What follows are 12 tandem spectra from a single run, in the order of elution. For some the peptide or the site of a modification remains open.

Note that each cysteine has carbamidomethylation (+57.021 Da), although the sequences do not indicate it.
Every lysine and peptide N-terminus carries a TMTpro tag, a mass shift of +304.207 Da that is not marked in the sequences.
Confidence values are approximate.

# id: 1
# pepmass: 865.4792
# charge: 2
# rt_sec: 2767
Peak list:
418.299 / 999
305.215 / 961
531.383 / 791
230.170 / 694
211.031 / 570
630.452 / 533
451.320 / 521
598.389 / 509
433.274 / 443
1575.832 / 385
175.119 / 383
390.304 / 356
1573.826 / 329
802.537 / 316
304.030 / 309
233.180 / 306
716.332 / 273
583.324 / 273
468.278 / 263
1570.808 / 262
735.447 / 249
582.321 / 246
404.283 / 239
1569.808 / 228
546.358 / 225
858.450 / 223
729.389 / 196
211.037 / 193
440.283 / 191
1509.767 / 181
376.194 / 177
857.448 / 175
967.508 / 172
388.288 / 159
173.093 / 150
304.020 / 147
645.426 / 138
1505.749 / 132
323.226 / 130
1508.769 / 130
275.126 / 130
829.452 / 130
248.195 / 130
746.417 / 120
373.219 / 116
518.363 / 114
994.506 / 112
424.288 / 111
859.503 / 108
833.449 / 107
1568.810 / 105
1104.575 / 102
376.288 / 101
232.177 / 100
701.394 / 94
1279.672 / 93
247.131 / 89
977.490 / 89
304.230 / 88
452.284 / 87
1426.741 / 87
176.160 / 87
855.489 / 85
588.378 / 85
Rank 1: YNFQHHFK via the M+1 peak (very strong, 99%)
Modified residues: only the fixed ones
Protein: Inter alpha-trypsin inhibitor, heavy chain 4 (Itih4, F7EYF5)
Labelled peaks:
tag ion: 305.215
a1: 440.283
y1: 451.320
b1: 468.278
b2: 582.321
b2 isotope: 583.324
y2: 598.389
a3: 701.394
b3: 729.389
y3: 735.447
a4: 829.452
b4: 857.448
b4 isotope: 858.450
b5-NH3: 977.490
b5: 994.506

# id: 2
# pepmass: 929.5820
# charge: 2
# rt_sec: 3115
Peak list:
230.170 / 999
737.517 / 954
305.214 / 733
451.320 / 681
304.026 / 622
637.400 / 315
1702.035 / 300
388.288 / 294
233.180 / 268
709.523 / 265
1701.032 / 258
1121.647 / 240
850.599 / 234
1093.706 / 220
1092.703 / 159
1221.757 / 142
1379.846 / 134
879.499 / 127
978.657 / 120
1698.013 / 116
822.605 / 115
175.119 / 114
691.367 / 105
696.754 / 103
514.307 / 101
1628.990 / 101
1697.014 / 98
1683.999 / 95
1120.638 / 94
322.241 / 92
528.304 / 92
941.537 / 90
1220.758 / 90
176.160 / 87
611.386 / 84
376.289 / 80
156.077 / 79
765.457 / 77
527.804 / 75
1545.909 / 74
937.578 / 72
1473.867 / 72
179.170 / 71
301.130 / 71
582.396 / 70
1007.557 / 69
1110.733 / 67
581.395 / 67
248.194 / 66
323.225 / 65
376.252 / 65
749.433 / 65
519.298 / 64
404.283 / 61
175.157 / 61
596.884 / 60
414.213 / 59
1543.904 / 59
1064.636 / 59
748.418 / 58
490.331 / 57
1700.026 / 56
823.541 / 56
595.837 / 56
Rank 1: KIQNQWK via the M+1 peak (very strong, 99%)
Modified residues: only the fixed ones
Protein: Hydroxymethylglutaryl-CoA synthase, mitochondrial (Hmgcs2, P22791)
Labelled peaks:
tag ion: 305.214
y1: 451.320
y2: 637.400
a1: 709.523
b1: 737.517
y3: 765.457
a2: 822.605
b2: 850.599
y4: 879.499
b3: 978.657
y5: 1007.557
b4: 1092.703
b4 isotope: 1093.706
y6: 1120.638
y6 isotope: 1121.647
b5: 1220.758
b5 isotope: 1221.757

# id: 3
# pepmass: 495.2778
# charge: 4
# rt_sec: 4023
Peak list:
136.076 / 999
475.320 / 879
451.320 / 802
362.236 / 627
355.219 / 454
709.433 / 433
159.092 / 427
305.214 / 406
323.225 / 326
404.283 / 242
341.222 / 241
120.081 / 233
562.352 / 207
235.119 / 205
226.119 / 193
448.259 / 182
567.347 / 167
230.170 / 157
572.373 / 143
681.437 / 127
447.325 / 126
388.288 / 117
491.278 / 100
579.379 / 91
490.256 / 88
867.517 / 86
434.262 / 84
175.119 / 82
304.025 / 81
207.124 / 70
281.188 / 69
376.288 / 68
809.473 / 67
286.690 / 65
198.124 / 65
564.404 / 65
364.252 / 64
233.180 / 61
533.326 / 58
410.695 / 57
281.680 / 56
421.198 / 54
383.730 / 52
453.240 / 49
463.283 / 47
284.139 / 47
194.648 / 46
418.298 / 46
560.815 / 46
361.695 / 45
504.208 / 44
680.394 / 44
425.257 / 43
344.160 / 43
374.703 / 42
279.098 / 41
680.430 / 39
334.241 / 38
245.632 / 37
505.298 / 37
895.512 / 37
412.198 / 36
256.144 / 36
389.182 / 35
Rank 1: GLPHWPQYDQK via the M+1 peak (very strong, 99%)
Modified residues: only the fixed ones
Labelled peaks:
Imm-Y: 136.076
Imm-W: 159.092
int PQ-CO: 198.124
int PH-CO: 207.124
int PQ: 226.119
int PH: 235.119
int WP-CO: 256.144
int YD: 279.098
y2-NH3++: 281.680
int WP: 284.139
tag ion: 305.214
a1: 334.241
b4++: 355.219
b1: 362.236
int PQY: 389.182
int WPQ: 412.198
int PHW: 421.198
a2: 447.325
b5++: 448.259
y1: 451.320
b2: 475.320
int PQYD: 504.208
b7++: 560.815
y2-NH3: 562.352
b3: 572.373
y2: 579.379
a4: 681.437
b4: 709.433
a5: 867.517
b5: 895.512

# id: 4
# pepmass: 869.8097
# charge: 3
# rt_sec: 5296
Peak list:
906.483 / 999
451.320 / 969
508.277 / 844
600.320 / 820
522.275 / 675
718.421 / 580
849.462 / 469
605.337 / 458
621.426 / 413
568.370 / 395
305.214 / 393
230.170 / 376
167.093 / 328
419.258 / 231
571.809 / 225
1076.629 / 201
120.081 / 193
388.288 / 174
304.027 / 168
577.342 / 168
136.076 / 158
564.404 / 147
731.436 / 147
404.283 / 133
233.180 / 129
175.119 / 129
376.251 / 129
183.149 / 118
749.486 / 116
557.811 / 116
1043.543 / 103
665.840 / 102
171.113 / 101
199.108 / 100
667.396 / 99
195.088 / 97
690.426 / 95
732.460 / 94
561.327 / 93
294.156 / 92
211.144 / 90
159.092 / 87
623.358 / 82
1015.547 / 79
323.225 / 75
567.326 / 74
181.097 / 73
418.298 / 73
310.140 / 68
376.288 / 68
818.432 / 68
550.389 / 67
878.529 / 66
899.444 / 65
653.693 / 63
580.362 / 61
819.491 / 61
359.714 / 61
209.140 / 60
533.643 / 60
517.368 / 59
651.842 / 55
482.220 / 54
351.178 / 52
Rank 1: NWLMGHVGMVTPTEQGLK via the M+1 peak (very strong, 99%)
Modified residues: only the fixed ones
Protein: Cytochrome P450 4F1 (Cyp4f1, P33274)
Labelled peaks:
Imm-W: 159.092
int GH-CO: 167.093
int GL: 171.113
int TP-H2O: 181.097
int GH: 195.088
int TP: 199.108
int GHV: 294.156
tag ion: 305.214
int GHVG: 351.178
b1: 419.258
y1: 451.320
b6++: 522.275
y2: 564.404
b7++: 571.809
a2: 577.342
b8++: 600.320
b2: 605.337
y3: 621.426
b9++: 665.840
a3: 690.426
b3: 718.421
y4-NH3: 732.460
y4: 749.486
b4: 849.462
y5: 878.529
b5: 906.483
a6: 1015.547
b6: 1043.543
y7: 1076.629

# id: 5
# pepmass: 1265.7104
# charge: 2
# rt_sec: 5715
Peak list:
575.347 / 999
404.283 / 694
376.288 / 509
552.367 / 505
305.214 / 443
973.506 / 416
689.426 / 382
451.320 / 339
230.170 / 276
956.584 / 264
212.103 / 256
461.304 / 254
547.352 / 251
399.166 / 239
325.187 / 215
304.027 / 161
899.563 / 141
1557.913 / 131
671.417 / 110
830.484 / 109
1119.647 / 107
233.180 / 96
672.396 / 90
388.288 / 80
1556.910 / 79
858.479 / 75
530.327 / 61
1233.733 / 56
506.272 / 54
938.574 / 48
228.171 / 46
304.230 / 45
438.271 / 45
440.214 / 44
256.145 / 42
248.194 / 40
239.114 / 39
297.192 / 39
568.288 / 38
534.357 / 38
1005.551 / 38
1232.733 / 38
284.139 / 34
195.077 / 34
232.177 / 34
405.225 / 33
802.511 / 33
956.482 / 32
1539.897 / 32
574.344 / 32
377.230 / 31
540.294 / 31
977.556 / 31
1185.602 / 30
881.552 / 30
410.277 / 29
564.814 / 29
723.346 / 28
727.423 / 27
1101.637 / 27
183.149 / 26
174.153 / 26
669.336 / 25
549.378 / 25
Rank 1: VGNPWDPNILYGPLHTK via the M+1 peak (very strong, 99%)
Modified residues: only the fixed ones
Protein: Alpha-aminoadipic semialdehyde dehydrogenase (Aldh7a1, Q64057)
Labelled peaks:
int NP: 212.103
int HT: 239.114
int PW-CO: 256.145
int PW: 284.139
tag ion: 305.214
int PNI: 325.187
a1: 376.288
int PWD: 399.166
b1: 404.283
int GPLH: 405.225
int PNIL: 438.271
int DPNI: 440.214
y1: 451.320
b2: 461.304
y2-H2O: 534.357
a3: 547.352
y2: 552.367
b3: 575.347
y3-H2O: 671.417
b4: 672.396
y3: 689.426
int PWDPNI: 723.346
y4: 802.511
a5: 830.484
b5: 858.479
y5-H2O: 881.552
y5: 899.563
y6-H2O: 938.574
b6-NH3: 956.482
y6: 956.584
b6: 973.506
y7-H2O: 1101.637
y7: 1119.647
y8: 1232.733
y8 isotope: 1233.733
y11-NH3: 1539.897
y11: 1556.910
y11 isotope: 1557.913

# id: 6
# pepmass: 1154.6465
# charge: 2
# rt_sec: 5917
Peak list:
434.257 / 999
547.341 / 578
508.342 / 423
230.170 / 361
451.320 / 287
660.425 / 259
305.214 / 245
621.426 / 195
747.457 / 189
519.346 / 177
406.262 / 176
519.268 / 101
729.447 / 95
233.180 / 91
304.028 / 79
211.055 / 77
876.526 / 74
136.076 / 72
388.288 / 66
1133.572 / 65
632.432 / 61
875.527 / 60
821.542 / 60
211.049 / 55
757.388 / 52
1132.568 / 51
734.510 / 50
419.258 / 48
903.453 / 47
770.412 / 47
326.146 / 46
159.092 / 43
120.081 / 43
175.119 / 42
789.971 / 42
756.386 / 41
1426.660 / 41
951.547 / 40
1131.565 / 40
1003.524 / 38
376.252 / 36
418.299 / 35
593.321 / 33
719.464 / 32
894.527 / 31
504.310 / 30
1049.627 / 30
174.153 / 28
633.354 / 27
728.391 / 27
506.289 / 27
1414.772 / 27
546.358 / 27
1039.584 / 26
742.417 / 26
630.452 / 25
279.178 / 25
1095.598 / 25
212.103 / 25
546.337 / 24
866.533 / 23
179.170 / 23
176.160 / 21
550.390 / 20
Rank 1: EIISFGSGYGGNSLLGK via the M+1 peak (very strong, 99%)
Modified residues: only the fixed ones
Protein: Phosphoenolpyruvate carboxykinase, cytosolic [GTP] (Pck1, P07379)
Labelled peaks:
Imm-F: 120.081
Imm-Y: 136.076
tag ion: 305.214
a1: 406.262
b1: 434.257
y1: 451.320
y2: 508.342
a2: 519.346
b2: 547.341
y3: 621.426
a3: 632.432
b3: 660.425
a4: 719.464
b4-H2O: 729.447
y4: 734.510
b4: 747.457
y5: 821.542
a5: 866.533
b5: 894.527
b6: 951.547
y8: 1049.627
b8: 1095.598

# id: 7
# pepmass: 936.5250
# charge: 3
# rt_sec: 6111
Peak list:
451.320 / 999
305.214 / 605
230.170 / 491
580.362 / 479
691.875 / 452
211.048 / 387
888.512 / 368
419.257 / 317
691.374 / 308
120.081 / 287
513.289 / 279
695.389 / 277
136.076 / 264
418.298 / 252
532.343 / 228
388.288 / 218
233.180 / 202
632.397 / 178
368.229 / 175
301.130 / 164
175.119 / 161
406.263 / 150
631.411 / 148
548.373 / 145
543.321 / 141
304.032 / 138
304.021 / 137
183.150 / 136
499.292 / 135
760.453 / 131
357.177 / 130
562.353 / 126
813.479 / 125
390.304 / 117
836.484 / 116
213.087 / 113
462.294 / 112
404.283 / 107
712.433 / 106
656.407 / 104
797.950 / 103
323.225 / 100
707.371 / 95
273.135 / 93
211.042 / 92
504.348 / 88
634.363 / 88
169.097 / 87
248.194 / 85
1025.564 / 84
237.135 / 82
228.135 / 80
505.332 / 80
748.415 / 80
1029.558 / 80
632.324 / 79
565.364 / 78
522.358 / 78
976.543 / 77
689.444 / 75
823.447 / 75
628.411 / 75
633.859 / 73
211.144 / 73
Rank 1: NLVEQHIQDIVVHYTFNK via the M+2 peak (very strong, 99%)
Modified residues: only the fixed ones
Protein: Dolichyl-diphosphooligosaccharide--protein glycosyltransferase subunit 1 (Rpn1, P07153)
Labelled peaks:
Imm-F: 120.081
Imm-Y: 136.076
tag ion: 305.214
int VEQ: 357.177
b1: 419.257
y1: 451.320
a2: 504.348
b6++: 513.289
b2: 532.343
y2: 565.364
b3: 631.411
b8++: 633.859
b8++ isotope: 634.363
b9++: 691.374
b9++ isotope: 691.875
y3: 712.433
b4: 760.453
y4: 813.479
b5: 888.512
y5: 976.543
b6: 1025.564

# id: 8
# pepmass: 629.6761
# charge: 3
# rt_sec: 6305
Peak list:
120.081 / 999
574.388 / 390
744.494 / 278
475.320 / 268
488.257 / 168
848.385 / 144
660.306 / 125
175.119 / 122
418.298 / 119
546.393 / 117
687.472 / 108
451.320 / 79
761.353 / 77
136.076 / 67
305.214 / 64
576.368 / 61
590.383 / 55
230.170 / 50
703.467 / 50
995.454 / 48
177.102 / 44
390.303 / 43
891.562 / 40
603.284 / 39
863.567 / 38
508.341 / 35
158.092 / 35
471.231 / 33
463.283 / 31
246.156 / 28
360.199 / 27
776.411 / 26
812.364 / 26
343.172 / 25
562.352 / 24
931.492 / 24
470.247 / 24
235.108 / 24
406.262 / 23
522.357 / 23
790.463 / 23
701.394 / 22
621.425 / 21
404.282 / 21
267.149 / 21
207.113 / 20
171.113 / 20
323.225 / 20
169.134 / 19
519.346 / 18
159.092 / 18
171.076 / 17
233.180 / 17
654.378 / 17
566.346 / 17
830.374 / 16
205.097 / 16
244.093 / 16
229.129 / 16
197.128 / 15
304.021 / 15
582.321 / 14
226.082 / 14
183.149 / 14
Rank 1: LGVLGFFSTGDQNAR via the M+1 peak (very strong, 99%)
Modified residues: only the fixed ones
Labelled peaks:
Imm-F: 120.081
y1-NH3: 158.092
int LG: 171.113
y1: 175.119
int GF-CO: 177.102
int GF: 205.097
int FS-CO: 207.113
y2-NH3: 229.129
int FS: 235.108
int DQ: 244.093
y2: 246.156
tag ion: 305.214
y3-NH3: 343.172
y3: 360.199
a1: 390.303
b1: 418.298
y4-H2O: 470.247
y4-NH3: 471.231
b2: 475.320
y4: 488.257
a3: 546.393
b3: 574.388
y5: 603.284
y6: 660.306
b4: 687.472
b5: 744.494
y7: 761.353
y8-H2O: 830.374
y8: 848.385
a6: 863.567
b6: 891.562
y9: 995.454

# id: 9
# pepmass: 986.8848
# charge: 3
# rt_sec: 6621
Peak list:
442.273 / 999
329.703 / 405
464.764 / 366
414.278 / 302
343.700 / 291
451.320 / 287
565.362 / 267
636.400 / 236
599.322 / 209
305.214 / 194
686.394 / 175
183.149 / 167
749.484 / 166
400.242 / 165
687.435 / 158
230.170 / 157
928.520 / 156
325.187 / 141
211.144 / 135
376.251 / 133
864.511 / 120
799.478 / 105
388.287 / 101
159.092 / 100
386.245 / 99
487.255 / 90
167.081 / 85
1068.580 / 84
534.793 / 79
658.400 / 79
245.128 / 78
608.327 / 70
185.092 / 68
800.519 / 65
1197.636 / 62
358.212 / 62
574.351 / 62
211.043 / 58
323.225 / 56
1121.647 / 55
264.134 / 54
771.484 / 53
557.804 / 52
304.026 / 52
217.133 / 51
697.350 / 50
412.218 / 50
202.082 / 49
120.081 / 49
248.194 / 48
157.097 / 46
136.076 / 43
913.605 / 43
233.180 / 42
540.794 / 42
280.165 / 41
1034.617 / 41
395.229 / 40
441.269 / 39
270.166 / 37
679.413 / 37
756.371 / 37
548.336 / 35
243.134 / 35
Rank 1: HPFIEWTLPSPLNSGLDLANK via the M+1 peak (very strong, 99%)
Modified residues: only the fixed ones
Protein: Sulfotransferase 1C1 (Sult1c1, P50237)
Labelled peaks:
Imm-F: 120.081
int PS-CO: 157.097
Imm-W: 159.092
int PS-H2O: 167.081
int LP-CO: 183.149
int PS: 185.092
int NS: 202.082
int LP: 211.144
int PF-CO: 217.133
int IE: 243.134
int PF: 245.128
b2++: 270.166
tag ion: 305.214
int PLN: 325.187
b3++: 343.700
int PFI: 358.212
int LPSP: 395.229
b4++: 400.242
int SPLN: 412.218
a1: 414.278
b1: 442.273
y1: 451.320
b5++: 464.764
int PFIE: 487.255
y2-NH3: 548.336
b6++: 557.804
y2: 565.362
b7-H2O++: 599.322
b7++: 608.327
y3: 636.400
a3: 658.400
b3: 686.394
y4: 749.484
a4: 771.484
b4: 799.478
y5: 864.511
b5: 928.520
y7: 1034.617
y8: 1121.647
b7-H2O: 1197.636

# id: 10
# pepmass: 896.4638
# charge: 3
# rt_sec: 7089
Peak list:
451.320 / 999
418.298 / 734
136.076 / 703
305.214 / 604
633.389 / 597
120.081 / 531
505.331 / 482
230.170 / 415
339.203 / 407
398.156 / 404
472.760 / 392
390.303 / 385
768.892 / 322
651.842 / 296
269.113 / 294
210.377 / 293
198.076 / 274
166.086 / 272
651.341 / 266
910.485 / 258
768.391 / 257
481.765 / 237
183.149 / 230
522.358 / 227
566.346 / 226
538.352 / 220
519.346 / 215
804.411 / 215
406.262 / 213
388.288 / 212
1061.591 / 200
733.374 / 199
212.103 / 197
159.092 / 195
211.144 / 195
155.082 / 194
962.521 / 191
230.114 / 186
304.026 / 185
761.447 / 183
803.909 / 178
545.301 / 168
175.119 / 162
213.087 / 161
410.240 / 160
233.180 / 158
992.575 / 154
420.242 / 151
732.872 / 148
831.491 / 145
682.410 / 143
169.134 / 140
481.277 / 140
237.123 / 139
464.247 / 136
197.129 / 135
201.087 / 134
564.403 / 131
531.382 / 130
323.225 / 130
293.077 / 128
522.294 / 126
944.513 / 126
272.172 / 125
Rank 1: TVQQNSVYTCATPLQAALAEAF (strong, 90%)
Modified residues: only the fixed ones
Labelled peaks:
Imm-F: 120.081
Imm-Y: 136.076
y1: 166.086
y2: 237.123
tag ion: 305.214
int PLQ: 339.203
b1: 406.262
int PLQA: 410.240
int PLQAA: 481.277
b2: 505.331
b3: 633.389
b4: 761.447
b6-H2O: 944.513
b6: 962.521
b7: 1061.591

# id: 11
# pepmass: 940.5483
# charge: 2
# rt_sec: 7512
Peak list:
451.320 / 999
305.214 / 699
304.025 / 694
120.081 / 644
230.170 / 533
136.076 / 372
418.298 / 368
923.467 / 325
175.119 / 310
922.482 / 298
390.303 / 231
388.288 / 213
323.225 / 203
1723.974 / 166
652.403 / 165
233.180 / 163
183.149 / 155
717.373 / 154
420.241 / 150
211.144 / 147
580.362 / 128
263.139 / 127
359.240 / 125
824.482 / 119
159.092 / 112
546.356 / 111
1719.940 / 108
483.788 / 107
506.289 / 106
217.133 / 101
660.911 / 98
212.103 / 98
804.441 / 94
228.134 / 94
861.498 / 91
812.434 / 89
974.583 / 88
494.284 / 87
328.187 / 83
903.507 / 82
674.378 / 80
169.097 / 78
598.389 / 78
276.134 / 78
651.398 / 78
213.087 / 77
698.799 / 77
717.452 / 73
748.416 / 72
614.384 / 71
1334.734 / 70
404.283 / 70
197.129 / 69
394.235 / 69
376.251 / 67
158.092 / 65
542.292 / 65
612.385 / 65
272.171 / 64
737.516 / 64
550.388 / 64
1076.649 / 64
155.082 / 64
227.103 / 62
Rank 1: IQEEVVYLLEALR via the M+1 peak (moderate, 75%)
Labelled peaks:
Imm-Y: 136.076
y1-NH3: 158.092
y1: 175.119
tag ion: 305.214
y3: 359.240
a1: 390.303
b1: 418.298
b2: 546.356
b4: 804.441
b5: 903.507

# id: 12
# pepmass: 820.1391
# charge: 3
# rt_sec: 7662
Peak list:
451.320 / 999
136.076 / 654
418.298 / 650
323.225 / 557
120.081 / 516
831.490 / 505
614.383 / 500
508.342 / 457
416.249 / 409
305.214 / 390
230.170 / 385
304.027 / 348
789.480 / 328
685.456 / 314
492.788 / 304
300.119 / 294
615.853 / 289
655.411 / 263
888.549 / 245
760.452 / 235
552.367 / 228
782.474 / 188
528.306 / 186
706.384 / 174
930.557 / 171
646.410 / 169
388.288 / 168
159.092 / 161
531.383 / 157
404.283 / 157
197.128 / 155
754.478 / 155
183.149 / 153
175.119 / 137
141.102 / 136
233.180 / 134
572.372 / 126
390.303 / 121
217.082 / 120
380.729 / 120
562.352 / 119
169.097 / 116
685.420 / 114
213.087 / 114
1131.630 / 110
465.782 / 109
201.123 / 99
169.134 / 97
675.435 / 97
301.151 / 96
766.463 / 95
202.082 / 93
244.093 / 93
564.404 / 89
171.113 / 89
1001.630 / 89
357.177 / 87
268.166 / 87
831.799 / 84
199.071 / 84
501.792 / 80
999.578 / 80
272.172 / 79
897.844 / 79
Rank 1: LLDNAVSNVICTVVFGK via the M+1 peak (very strong, 99%)
Modified residues: only the fixed ones
Protein: unspecific monooxygenase (Cyp2t1, E9PSZ7)
Labelled peaks:
Imm-F: 120.081
int VSN: 301.151
tag ion: 305.214
a1: 390.303
b1: 418.298
y1: 451.320
y2: 508.342
b2: 531.383
b3: 646.410
y3: 655.411
y4: 754.478
b4: 760.452
b5: 831.490
b6: 930.557
b7-H2O: 999.578
b8: 1131.630

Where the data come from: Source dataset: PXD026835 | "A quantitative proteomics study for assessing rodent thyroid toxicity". Sample origin: Rattus norvegicus. The sample: strain: Wistar (RjHan:WI), male; material: liver; fraction: 1. Digest: trypsin. Instrument = Q Exactive HF; fragmentation = HCD.